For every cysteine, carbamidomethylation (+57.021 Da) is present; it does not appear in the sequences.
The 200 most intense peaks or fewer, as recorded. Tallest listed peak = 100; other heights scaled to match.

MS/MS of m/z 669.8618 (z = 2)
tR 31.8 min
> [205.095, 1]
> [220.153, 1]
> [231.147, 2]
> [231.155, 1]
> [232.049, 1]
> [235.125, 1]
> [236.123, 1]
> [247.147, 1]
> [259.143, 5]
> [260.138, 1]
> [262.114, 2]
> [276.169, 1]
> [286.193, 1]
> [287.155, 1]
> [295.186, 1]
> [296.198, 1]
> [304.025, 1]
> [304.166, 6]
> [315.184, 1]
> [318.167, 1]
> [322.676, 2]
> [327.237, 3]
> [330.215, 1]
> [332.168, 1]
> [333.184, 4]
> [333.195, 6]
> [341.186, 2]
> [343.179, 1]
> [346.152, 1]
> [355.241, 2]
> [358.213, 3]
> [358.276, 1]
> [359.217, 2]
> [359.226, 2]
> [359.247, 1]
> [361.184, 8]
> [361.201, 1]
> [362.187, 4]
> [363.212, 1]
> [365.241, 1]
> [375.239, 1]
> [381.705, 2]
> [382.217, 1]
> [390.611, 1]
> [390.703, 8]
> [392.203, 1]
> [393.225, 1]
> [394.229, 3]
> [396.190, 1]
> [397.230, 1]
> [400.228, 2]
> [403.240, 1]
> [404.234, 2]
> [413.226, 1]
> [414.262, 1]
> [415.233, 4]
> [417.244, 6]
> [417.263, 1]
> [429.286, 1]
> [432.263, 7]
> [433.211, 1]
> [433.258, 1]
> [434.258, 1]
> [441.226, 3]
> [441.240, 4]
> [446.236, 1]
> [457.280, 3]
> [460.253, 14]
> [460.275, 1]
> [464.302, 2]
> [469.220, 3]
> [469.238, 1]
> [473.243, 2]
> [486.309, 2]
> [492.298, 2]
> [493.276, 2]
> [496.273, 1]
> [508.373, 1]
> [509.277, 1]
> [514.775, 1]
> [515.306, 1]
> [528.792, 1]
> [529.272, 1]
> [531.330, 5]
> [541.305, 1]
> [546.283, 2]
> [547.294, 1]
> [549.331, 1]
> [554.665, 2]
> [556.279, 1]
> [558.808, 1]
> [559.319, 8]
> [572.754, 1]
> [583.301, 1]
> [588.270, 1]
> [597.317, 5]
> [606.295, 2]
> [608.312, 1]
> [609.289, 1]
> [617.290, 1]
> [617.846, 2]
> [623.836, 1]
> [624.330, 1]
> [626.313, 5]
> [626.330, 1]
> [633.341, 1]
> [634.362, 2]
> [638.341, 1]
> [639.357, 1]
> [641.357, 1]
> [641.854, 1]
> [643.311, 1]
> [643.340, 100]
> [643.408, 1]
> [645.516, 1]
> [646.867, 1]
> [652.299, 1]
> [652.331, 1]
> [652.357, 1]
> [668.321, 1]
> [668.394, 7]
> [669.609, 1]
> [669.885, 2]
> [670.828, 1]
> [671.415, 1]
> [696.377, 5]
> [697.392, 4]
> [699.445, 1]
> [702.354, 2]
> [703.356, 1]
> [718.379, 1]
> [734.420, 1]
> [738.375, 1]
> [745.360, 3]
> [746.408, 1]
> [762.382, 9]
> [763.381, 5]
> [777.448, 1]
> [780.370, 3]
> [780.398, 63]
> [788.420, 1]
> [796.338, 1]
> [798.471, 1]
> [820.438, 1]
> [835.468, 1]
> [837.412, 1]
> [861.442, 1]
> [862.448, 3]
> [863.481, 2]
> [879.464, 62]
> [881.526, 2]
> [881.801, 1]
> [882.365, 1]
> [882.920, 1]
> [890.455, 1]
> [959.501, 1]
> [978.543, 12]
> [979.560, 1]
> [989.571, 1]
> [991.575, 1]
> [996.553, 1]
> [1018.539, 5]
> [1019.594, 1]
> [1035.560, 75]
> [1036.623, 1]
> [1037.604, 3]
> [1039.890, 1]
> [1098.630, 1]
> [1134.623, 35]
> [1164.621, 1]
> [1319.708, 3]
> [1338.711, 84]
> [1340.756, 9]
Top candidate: GFVGVVHPELER
ID confidence: 99%
Theoretical neutral mass: 1337.7092 Da
Precursor mass error: -0.1 ppm
Matched intensity: 71%
Cleavages seen: 10 of 11
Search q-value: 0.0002
Source protein: Phenylalanine--tRNA ligase beta subunit (pheT, Q8XE32)
Protein's organism: Escherichia coli
Precursor neutral mass: 1337.709 Da
Matched peaks: 643.340 y5, 1338.711 precursor, 1035.560 b10, 780.398 y6, 879.464 y7, 1134.623 y10, 460.253 b5, 978.543 y8, 762.382 y6-H2O, 361.184 b4, 559.319 b6, 390.703 y6(2+), 432.263 a5, 304.166 b3, 417.244 y3, 763.381 y6-H2O iso1, 696.377 b7, 531.330 a6, 1018.539 y9-NH3, 626.313 y5-NH3, 362.187 b4 iso1, 862.448 y7-NH3, 546.283 y4, 393.225 int. GVVH, 558.808 y10-H2O(2+), 276.169 a3, 541.305 b6-H2O, 509.277 b10-H2O(2+), 205.095 b2, 343.179 b4-H2O, 641.357 y11(2+), 433.258 int. VVHP

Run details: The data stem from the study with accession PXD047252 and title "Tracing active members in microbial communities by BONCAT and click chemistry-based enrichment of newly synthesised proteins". The study covers Saccharomyces cerevisiae and Escherichia coli str. K-12 substr. W3110. Sample details: extract: newly synthesised protein eluate (amino acid-blocked streptavidin beads). Enzyme: trypsin. Instrument: Bruker Daltonics timsTOF series.